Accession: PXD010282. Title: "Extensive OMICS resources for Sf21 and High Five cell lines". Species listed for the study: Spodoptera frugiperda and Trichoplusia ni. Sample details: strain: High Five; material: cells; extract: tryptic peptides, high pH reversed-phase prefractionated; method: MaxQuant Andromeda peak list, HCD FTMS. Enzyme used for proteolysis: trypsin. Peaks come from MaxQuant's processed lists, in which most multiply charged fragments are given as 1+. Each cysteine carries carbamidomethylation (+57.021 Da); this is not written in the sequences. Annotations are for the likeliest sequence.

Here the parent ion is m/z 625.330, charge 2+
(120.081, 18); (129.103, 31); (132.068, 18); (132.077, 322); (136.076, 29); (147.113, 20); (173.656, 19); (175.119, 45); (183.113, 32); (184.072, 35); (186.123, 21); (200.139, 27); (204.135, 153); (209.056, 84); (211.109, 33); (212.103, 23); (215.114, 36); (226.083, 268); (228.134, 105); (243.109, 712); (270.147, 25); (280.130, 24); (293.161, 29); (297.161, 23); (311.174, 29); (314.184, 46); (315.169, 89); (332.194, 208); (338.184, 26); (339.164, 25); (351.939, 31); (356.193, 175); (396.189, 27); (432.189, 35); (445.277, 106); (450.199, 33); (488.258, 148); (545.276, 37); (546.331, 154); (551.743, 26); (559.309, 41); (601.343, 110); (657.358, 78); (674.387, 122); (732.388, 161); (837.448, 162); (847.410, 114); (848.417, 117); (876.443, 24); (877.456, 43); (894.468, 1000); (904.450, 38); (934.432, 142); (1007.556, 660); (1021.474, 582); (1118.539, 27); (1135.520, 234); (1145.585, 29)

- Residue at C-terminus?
  Lysine, K.

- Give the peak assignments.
    147.113 y1
  204.135 y2
  332.194 y3
  445.277 y4
  546.331 y5
  674.387 y6
  837.448 y7
  894.468 y8
  1007.556 y9
  243.109 b2
  356.193 b3
  129.103 y1-H2O
  186.123 y2-H2O
  314.184 y3-H2O
  315.169 y3-NH3
  657.358 y6-NH3
  559.309 y10-H2O^2
  226.083 b2-NH3
  338.184 b3-H2O
  339.164 b3-NH3
  396.189 b4-NH3
  215.114 a2
  450.199 int(GYQT)
  136.076 imm Y

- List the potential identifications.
  NQIGYQTLQGK
Confidence: confident, 99%

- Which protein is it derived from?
  Ribonuclease P protein subunit p25-like protein (LOC113504430, A0A7E5WPA4, Trichoplusia ni), residues 131 to 141.